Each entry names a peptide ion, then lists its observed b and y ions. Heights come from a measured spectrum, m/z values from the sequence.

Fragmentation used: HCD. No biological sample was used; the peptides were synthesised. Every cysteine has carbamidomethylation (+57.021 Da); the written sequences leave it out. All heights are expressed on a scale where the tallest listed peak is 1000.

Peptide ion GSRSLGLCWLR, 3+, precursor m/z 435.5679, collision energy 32
[634.313:1000] y4|[558.299:875] b6|[474.282:794] y3|[671.383:387] b7|[288.203:302] y2|[175.119:289] y1|[501.278:110] b5|[317.660:109] y4++|[804.419:88] y6|[747.397:64] y5
[831.414:55] b8|[388.194:51] b4|[301.162:46] b3|[237.645:43] y3++|[336.195:14] b7++|[580.821:14] y9++|[279.653:10] b6++|[374.202:6] y5++|[624.338:5] y10++|[402.713:5] y6++
[144.605:2] y2++

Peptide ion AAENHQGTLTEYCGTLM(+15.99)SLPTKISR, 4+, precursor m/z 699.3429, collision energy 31
[701.430:1000] y6|[660.371:537] y12++|[740.387:505] y13++|[821.918:390] y14++|[901.547:274] y8|[809.354:223] b8|[922.438:182] b9|[1152.528:172] b11|[886.440:169] y15++|[581.337:153] y10++
[262.151:152] y2|[175.119:143] y1|[524.795:130] y9++|[512.246:129] b10++|[375.235:127] y3|[351.219:126] y6++|[1048.582:126] y9|[143.081:116] b2|[523.226:113] b5|[936.963:100] y16++
[1023.485:86] b10|[631.860:84] y11++|[493.927:63] y13+++|[576.768:57] b11++|[405.180:53] b8++|[604.378:51] y5|[461.723:41] b9++|[503.330:40] y4|[1315.591:37] b12|[548.281:37] y14+++
[272.124:36] b3|[658.299:31] b12++|[738.315:26] b13++|[451.277:23] y8++|[841.749:21] y22+++

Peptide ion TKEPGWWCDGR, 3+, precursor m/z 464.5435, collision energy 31
[507.198:1000] y4|[693.277:537] y5|[232.140:524] y2|[347.167:255] y3|[699.346:173] b6|[359.193:138] b3|[230.150:110] b2|[513.267:69] b5|[175.119:61] y1|[254.103:40] y4++
[936.378:38] y7|[517.219:28] y8++|[879.357:23] y6|[350.177:21] b6++|[1033.431:10] y8|[885.425:9] b7

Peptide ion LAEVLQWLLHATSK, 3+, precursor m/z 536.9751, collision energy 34
[955.536:1000] y8|[185.128:972] b2|[598.843:645] y10++|[656.373:593] y6|[769.457:592] y7|[543.289:562] y5|[748.417:464] y13++|[1083.595:444] y9|[712.898:422] y12++|[314.171:356] b3
[406.230:351] y4|[648.377:255] y11++|[1196.679:236] y10|[542.301:216] y9++|[413.239:190] b4|[478.272:174] y8++|[234.145:174] y2|[335.193:152] y3|[147.113:151] y1|[385.232:114] y7++
[272.148:33] y5++|[526.324:32] b5|[840.461:29] b7

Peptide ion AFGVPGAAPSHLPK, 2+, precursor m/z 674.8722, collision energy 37
[276.134:1000] b3|[219.113:698] b2|[974.542:459] y10|[678.393:256] y6|[244.166:253] y2|[877.489:127] y9|[487.775:125] y10++|[749.430:58] y7|[147.113:56] y1|[820.468:54] y8
[357.250:37] y3|[494.309:35] y4|[375.203:34] b4|[581.341:16] y5|[1130.632:11] y12|[992.495:9] b11|[1105.579:9] b12|[439.248:7] y9++